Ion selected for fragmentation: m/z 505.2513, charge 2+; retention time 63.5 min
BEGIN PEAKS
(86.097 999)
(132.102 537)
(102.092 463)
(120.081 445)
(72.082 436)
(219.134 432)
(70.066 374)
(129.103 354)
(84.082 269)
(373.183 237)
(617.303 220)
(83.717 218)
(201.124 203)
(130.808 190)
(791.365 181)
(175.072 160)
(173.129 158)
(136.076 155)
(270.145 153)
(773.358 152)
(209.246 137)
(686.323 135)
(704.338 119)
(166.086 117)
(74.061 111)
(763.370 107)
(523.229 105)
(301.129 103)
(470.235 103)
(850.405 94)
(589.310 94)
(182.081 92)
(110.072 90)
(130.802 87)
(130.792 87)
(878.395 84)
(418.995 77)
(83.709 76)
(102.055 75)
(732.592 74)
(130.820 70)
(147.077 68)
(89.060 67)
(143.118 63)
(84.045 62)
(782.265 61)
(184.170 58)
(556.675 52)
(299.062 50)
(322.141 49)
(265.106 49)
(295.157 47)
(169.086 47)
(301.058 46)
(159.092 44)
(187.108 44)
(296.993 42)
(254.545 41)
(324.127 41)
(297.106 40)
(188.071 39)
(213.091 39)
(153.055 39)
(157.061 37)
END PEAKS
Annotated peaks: y1+ 132.10 | y2+ 219.13 | b3+ 373.18 | b4+ 470.24 | b5+ 617.30 | b6+ 704.34 | b7+ 791.37 | b8+ 878.40 | y2-H2O+ 201.12 | b6-H2O+ 686.32 | b7-H2O+ 773.36 | a1+ 74.06 | a5+ 589.31 | a7+ 763.37 | a8+ 850.41 | SS-CO internal 147.08 | SS-H2O internal 157.06 | SS internal 175.07 | FSS internal 322.14 | imm(P) 70.07 | imm(L/I) 86.10 | imm(F) 120.08
Plausible peptides:
#1 TRDPFSSSL - 0.99
Chemical formula: C43H68N12O16; Calculated monoisotopic mass: 1008.4876 Da; Mass error: +0.4 ppm; Matched intensity: 52%; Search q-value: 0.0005; Neutral mass: 1008.488 Da; Residues the ladder does not order: T1-D3

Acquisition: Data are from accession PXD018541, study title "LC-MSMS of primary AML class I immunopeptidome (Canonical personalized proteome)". Species of origin: Homo sapiens. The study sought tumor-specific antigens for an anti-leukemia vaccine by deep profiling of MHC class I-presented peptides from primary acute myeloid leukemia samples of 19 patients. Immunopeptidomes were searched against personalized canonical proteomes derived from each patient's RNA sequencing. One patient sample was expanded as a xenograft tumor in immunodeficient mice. About 98 million thawed leukemic blasts were snap-frozen. MHC class I peptides were immunopurified and analysed by label-free LC-MS/MS on a Q Exactive HF, mostly in two technical replicates per sample. Digestion protocol: none (no protease). Run on Q Exactive HF.